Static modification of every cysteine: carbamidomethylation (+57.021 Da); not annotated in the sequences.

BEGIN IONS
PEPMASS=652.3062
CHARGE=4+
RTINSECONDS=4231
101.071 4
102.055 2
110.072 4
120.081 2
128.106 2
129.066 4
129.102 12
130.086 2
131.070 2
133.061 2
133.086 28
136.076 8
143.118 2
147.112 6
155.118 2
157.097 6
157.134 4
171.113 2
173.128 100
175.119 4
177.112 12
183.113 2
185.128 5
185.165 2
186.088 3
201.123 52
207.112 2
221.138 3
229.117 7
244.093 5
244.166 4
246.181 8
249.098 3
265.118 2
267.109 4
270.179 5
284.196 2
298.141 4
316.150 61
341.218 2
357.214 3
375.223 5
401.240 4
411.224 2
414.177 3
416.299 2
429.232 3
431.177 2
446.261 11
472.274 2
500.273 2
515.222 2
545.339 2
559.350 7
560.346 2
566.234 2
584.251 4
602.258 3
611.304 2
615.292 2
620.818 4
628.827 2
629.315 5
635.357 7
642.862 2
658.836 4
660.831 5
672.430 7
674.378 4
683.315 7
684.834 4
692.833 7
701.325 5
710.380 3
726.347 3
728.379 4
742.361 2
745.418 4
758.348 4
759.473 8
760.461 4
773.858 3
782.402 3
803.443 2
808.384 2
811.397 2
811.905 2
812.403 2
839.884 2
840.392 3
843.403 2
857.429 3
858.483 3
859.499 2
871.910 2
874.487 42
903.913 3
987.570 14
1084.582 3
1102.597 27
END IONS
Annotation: 101.071 (Imm-Q), 102.055 (a1), 110.072 (Imm-H), 120.081 (Imm-F), 129.102 (y1-H2O), 130.086 (y1-NH3), 147.112 (y1), 249.098 (b2-H2O), 267.109 (b2), 414.177 (b3), 416.299 (y3), 515.222 (b4), 545.339 (y4), 584.251 (b5-H2O), 602.258 (b5), 628.827 (y11-CH4SO++), 660.831 (y11++), 674.378 (y5), 683.315 (b6-H2O), 701.325 (b6), 728.379 (y6-NH3), 745.418 (y6), 773.858 (y13-NH3++), 839.884 (y14++), 840.392 (y14++ M+1), 857.429 (b8), 871.910 (y16-CH4SO++), 903.913 (y16++)
Match: EHFTSVVGADQDDAEM[+15.9949]LAEELRK, 90%
Mass error: -0.4 ppm | Share of listed intensity explained: 15% | Bond coverage: 14 of 22 | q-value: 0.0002 | Stretches of unproven order: E1-H2, D10-D12, D13-L17, L21-R22

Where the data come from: The sample was digested using trypsin. Instrument and fragmentation method: Q Exactive HF, HCD.